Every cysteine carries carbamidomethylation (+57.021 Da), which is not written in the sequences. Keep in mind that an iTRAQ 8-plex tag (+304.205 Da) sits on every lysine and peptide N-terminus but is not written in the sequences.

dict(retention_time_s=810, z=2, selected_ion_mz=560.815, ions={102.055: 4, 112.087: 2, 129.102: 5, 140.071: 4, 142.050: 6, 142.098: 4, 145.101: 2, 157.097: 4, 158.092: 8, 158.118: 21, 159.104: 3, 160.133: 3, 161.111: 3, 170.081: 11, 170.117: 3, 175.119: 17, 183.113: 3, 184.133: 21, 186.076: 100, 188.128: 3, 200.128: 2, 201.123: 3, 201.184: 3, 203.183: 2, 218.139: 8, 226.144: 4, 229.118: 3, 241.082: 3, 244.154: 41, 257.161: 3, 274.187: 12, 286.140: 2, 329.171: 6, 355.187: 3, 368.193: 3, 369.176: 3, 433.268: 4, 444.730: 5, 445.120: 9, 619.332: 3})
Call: QEGVEVR 90%
Theoretical neutral mass: 1119.6191 Da
Share of listed intensity explained: 15%
Bonds covered: 4 of 6
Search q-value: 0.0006
Protein match: UDP-glucuronic acid decarboxylase 1 (Uxs1, Q5PQX0)
Protein positions: 248-254
Observed mass: 1119.615 Da
Order taken from the database: E2-G3, V4-E5
Fragment matches: 102.055: Imm-E | 112.087: Imm-R-NH3 | 158.092: y1-NH3 | 175.119: y1 | 257.161: y2-NH3 | 274.187: y2 | 433.268: b1 | 619.332: b3

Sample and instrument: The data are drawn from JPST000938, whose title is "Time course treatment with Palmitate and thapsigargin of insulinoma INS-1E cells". Taxon: Rattus rattus. The sample: material: INS-1E insulinoma cells; strain: INS-1E. enzyme=trypsin. The instrument in this experiment was LTQ Orbitrap Velos; ions were fragmented by HCD.